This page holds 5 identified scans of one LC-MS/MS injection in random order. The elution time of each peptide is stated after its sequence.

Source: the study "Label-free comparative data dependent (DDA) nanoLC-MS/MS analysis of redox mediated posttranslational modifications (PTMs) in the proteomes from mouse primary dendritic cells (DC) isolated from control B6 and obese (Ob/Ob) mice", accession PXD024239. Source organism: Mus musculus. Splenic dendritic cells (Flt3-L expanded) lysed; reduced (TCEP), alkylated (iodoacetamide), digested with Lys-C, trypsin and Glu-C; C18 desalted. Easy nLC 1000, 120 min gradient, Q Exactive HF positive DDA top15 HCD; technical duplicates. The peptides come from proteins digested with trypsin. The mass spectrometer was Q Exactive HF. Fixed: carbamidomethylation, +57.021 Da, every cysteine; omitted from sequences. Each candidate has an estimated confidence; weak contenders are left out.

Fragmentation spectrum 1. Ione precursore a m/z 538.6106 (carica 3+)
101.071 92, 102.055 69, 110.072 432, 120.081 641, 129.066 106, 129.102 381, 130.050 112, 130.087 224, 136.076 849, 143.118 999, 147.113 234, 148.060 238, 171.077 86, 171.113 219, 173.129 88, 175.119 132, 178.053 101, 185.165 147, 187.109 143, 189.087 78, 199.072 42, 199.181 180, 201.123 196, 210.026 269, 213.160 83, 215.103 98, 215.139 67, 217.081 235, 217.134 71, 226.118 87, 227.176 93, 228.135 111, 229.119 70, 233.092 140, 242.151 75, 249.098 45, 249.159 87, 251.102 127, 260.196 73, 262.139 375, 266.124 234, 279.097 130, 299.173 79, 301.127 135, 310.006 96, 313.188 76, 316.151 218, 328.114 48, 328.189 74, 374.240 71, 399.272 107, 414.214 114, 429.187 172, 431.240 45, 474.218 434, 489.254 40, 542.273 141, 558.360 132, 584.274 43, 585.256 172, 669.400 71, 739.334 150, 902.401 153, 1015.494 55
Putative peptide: GLTDVILYHQPDDK
Est. probability: 99%
Assignments: 147.113 -> y1, 262.139 -> y2, 189.087 -> y3++, 474.218 -> y4, 739.334 -> y6, 902.401 -> y7, 171.113 -> b2, 129.102 -> y1-H2O, 130.087 -> y1-NH3, 585.256 -> y5-NH3, 143.118 -> a2, 185.165 -> internal-VI-CO, 187.109 -> internal-DV-CO, 199.072 -> internal-TD-H2O, 199.181 -> internal-IL-CO, 213.160 -> internal-VI, 215.103 -> internal-DV, 215.139 -> internal-LT, 217.081 -> internal-TD, 226.118 -> internal-QP, 227.176 -> internal-IL, 266.124 -> internal-HQ, 301.127 -> internal-YH, 316.151 -> internal-TDV, 328.114 -> internal-PDD, 328.189 -> internal-DVI, 414.214 -> internal-LYH, 429.187 -> internal-YHQ, 542.273 -> internal-LYHQ, 101.071 -> immonium Q, 110.072 -> immonium H, 136.076 -> immonium Y
tR = 46.3 min

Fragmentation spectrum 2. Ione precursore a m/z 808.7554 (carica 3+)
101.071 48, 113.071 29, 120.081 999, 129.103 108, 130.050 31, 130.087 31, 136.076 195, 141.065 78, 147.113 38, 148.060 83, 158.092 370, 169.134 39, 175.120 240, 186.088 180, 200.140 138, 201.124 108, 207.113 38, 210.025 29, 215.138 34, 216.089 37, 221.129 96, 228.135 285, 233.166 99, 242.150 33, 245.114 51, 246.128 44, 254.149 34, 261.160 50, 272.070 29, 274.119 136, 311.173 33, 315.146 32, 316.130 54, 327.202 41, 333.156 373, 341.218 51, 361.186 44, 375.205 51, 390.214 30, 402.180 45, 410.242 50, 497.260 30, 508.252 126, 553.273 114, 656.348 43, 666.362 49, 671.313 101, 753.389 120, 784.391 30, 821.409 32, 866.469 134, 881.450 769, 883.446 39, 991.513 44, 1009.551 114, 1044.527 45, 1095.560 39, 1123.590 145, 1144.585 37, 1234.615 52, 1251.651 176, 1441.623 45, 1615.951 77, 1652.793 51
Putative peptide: NAFLNLVQCIQNKPLYFADR
Est. probability: 99%
Assignments: 175.120 -> y1, 361.186 -> y3, 508.252 -> y4, 671.313 -> y5, 784.391 -> y6, 881.450 -> y7, 1009.551 -> y8, 1123.590 -> y9, 1251.651 -> y10, 186.088 -> b2, 333.156 -> b3, 1234.615 -> y10-NH3, 315.146 -> b3-H2O, 316.130 -> b3-NH3, 656.348 -> b6-NH3, 158.092 -> a2, 200.140 -> internal-LN-CO, 228.135 -> internal-LN, 233.166 -> internal-FL-CO, 242.150 -> internal-IQ, 261.160 -> internal-FL, 327.202 -> internal-NLV, 341.218 -> internal-LNL, 375.205 -> internal-FLN, 402.180 -> internal-QCI, 101.071 -> immonium Q, 120.081 -> immonium F, 136.076 -> immonium Y
tR = 74.6 min

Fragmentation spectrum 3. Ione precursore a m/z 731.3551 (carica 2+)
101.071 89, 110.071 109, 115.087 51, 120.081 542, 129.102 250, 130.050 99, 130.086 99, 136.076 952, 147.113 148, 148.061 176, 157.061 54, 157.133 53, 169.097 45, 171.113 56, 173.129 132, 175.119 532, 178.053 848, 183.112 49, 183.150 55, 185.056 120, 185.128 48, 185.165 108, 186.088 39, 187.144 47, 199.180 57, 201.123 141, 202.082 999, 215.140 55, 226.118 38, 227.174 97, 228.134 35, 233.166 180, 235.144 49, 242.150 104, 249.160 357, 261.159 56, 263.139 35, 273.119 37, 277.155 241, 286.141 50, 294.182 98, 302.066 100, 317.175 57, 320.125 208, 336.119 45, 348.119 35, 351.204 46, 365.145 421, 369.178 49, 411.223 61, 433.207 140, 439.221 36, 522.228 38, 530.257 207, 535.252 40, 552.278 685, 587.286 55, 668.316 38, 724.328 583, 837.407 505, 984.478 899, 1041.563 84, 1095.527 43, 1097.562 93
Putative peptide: SNYLFLGDYVDR
Est. probability: 99%
Assignments: 175.119 -> y1, 552.278 -> y4, 724.328 -> y6, 837.407 -> y7, 984.478 -> y8, 1097.562 -> y9, 202.082 -> b2, 365.145 -> b3, 273.119 -> y2-NH3, 535.252 -> y4-NH3, 185.056 -> b2-NH3, 348.119 -> b3-NH3, 171.113 -> internal-LG, 233.166 -> internal-LF-CO, 235.144 -> internal-YV-CO, 249.160 -> internal-YL-CO, 261.159 -> internal-LF, 263.139 -> internal-YV, 277.155 -> internal-YL, 286.141 -> internal-LGD, 336.119 -> internal-GDY, 433.207 -> internal-FLGD, 120.081 -> immonium F, 136.076 -> immonium Y
tR = 59.6 min

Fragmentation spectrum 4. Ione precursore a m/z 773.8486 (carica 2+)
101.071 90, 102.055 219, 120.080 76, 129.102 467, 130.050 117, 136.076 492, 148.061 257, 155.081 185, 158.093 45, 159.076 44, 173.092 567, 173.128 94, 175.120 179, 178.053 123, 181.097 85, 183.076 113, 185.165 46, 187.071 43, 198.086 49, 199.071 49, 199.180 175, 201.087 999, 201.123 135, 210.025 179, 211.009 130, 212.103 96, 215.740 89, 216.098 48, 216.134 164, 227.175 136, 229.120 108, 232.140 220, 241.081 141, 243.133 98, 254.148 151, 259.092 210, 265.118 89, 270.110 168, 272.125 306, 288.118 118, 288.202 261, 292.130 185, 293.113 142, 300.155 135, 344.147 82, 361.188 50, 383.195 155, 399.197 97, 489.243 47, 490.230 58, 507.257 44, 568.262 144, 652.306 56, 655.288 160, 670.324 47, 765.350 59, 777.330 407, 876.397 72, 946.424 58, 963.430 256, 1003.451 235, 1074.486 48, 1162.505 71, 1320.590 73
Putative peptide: AEAESLYQSKYEE
Est. probability: 99%
Assignments: 148.061 -> y1, 568.262 -> y4, 655.288 -> y5, 946.424 -> y7, 201.087 -> b2, 272.125 -> b3, 130.050 -> y1-H2O, 259.092 -> y2-H2O, 183.076 -> b2-H2O, 173.092 -> a2, 270.110 -> internal-AES-H2O, 288.118 -> internal-AES, 507.257 -> internal-YQSK, 101.071 -> immonium Q, 102.055 -> immonium E, 136.076 -> immonium Y
tR = 30.0 min

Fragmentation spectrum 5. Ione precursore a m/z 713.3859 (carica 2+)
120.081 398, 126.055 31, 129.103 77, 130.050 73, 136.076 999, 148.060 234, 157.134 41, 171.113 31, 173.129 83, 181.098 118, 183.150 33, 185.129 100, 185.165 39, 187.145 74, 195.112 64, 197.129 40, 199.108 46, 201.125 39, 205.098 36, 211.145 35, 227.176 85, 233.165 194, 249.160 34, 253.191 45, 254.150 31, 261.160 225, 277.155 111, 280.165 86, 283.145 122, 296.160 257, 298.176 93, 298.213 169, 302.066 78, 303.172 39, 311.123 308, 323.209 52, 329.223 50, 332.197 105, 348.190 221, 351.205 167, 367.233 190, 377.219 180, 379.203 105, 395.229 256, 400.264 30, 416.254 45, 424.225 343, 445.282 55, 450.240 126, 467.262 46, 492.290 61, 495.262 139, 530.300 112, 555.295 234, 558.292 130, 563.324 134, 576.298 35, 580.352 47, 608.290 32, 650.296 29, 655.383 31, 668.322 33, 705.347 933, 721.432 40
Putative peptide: LFYLALPPTVYE
Est. probability: 98%
Assignments: 148.060 -> y1, 311.123 -> y2, 608.290 -> y5, 705.347 -> y6, 261.160 -> b2, 424.225 -> b3, 721.432 -> b6, 130.050 -> y1-H2O, 233.165 -> a2, 157.134 -> internal-LA-CO, 171.113 -> internal-PT-CO, 173.129 -> internal-TV-CO, 181.098 -> internal-PT-H2O, 183.150 -> internal-LP-CO, 185.129 -> internal-LA, 195.112 -> internal-PP, 199.108 -> internal-PT, 201.125 -> internal-TV, 211.145 -> internal-LP, 249.160 -> internal-YL-CO, 277.155 -> internal-YL, 280.165 -> internal-PTV-H2O, 296.160 -> internal-PPT, 298.176 -> internal-PTV, 298.213 -> internal-LAL, 348.190 -> internal-YLA, 395.229 -> internal-PPTV, 495.262 -> internal-FYLA, 558.292 -> internal-PPTVY, 120.081 -> immonium F, 136.076 -> immonium Y
tR = 78.2 min